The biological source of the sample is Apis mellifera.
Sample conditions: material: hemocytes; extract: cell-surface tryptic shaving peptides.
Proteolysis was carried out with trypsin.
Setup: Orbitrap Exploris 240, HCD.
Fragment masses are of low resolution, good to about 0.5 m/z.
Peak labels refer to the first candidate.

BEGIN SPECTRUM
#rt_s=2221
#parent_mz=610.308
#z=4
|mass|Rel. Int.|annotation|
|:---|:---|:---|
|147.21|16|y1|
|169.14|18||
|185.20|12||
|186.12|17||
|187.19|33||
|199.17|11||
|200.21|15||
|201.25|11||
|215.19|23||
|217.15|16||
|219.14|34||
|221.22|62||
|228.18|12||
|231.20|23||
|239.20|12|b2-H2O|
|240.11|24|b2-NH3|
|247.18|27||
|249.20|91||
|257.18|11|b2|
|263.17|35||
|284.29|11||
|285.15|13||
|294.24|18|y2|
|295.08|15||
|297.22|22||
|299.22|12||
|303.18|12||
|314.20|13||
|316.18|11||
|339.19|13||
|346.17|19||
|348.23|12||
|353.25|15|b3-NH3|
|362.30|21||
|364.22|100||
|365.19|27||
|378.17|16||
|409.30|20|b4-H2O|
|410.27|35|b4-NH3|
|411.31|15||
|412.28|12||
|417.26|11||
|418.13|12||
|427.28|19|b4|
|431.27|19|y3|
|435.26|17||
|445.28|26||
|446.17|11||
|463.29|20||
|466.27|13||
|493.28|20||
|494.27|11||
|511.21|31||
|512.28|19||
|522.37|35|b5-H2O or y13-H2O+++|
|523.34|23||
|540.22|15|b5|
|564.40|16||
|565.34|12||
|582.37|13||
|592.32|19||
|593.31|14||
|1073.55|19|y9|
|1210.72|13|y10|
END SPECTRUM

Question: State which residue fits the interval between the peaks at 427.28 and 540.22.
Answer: The separation is 112.94, consistent with leucine or isoleucine (L/I) at residue mass 113.08.

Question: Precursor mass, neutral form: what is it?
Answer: A neutral mass of 2437.203 Da follows from (m/z − 1.00728) × 4.

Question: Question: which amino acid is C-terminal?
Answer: K, that is, lysine.

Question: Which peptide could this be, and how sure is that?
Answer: QQLGLMQGQLMHSEGQLQHFK (99%)

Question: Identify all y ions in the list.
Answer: y1, y2, y3, y9 and y10.

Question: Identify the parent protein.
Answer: Kinectin isoform X1 (LOC409414, A0A7M7L2R2), residues 497 to 517.

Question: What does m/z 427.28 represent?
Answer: The peak at m/z 427.28 is the ion b4, which here means the first 4 residues (QQLG), charge 1+.

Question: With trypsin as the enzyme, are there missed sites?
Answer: No missed cleavages.